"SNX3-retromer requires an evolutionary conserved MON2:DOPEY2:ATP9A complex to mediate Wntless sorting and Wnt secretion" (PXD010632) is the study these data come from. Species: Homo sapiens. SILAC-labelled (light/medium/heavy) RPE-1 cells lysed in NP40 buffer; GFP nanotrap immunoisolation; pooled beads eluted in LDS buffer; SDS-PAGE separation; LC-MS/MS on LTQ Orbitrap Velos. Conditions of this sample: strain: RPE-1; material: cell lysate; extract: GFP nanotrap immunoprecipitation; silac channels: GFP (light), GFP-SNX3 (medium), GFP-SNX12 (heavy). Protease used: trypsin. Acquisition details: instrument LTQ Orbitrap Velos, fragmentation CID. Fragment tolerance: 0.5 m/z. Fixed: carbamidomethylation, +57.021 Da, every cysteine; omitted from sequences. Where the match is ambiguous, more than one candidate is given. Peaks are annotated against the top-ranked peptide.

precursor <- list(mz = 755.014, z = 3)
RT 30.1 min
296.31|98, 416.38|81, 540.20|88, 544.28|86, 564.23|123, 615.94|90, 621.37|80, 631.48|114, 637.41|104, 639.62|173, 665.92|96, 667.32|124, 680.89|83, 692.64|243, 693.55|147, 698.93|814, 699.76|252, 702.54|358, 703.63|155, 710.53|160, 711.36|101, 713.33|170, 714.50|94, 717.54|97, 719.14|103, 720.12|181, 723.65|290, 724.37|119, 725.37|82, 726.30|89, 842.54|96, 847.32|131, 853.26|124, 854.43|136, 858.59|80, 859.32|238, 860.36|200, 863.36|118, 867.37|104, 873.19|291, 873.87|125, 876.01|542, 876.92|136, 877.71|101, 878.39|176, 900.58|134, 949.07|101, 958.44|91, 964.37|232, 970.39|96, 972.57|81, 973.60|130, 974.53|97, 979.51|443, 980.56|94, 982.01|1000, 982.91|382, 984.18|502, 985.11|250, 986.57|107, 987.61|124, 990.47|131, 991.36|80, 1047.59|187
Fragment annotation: 296.31: y2 +DR(+6), 631.48: y5 +YGD, 859.32: y8 +GGN, 990.47: y9 +M, 713.33: y14(2+), 847.32: y18(2+), 876.01: y19(2+) +G, 982.01: y21(2+) +PD, 698.93: y22(3+) +K(+4), 667.32: b7, 724.37: b8 +G, 637.41: b15(2+), 702.54: b16(2+) +M, 984.18: b22(2+), 991.36: y9 iso1
Rank 1: APK(+4)PDGPGGGPGGSHMGGNYGDDR(+6) [99%]
Share of listed intensity explained: 39%
Backbone bonds with an ion: 11 of 23
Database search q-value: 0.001
Protein match: RNA-binding protein FUS (FUS, P35637)
Location: 449-472
Organism: Homo sapiens
Measured neutral mass: 2262.020 Da